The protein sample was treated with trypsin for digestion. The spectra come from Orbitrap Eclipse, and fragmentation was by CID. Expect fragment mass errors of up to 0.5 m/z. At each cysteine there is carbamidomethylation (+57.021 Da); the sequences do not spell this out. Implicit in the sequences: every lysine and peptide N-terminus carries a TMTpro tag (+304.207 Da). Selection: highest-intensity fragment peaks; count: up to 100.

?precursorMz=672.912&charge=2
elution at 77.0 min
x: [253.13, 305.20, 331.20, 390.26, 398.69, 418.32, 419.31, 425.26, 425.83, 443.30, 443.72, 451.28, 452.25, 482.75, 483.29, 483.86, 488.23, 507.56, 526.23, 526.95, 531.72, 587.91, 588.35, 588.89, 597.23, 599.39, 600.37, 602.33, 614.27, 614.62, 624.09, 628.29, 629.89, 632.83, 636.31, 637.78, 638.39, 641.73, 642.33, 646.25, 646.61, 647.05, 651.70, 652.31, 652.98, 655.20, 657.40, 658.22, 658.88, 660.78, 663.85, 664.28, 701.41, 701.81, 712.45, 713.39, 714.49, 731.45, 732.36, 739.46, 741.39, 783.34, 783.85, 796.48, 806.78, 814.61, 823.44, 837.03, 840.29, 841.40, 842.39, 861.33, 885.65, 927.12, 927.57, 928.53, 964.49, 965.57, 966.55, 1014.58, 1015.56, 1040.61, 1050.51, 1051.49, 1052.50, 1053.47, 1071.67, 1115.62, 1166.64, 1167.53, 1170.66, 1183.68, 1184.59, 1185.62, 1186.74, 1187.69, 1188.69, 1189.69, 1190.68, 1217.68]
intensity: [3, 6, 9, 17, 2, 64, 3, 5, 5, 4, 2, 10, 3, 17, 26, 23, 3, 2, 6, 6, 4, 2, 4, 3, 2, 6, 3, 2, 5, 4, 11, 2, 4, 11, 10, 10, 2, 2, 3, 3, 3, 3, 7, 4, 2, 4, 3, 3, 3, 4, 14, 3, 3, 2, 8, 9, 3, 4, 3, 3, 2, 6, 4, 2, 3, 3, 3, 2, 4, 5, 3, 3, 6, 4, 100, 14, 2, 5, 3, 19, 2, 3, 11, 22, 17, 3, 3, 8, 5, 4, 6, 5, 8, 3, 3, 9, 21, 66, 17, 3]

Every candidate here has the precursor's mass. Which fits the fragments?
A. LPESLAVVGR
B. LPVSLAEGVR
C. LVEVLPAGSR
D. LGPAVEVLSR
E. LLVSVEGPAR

B = LPVSLAEGVR. Matches among the b and y ions: 8 for A, 12 for B, 6 for C, 3 for D and 6 for E.

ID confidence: 99%
Fragment matches:
| m/z | ion |
|---|---|
| 331.20 | y3 |
| 390.26 | a1 |
| 418.32 | b1 |
| 419.31 | b1 iso1 |
| 614.27 | b3 |
| 663.85 | prec-H2O^2 |
| 701.41 | b4 |
| 713.39 | y7-H2O |
| 731.45 | y7 |
| 732.36 | y7 iso1 |
| 796.48 | b5-H2O |
| 814.61 | b5 |
| 885.65 | b6 |
| 927.57 | y9 |
| 928.53 | y9 iso1 |
| 1014.58 | b7 |
| 1015.56 | b7 iso1 |
| 1071.67 | b8 |
| 1170.66 | b9 |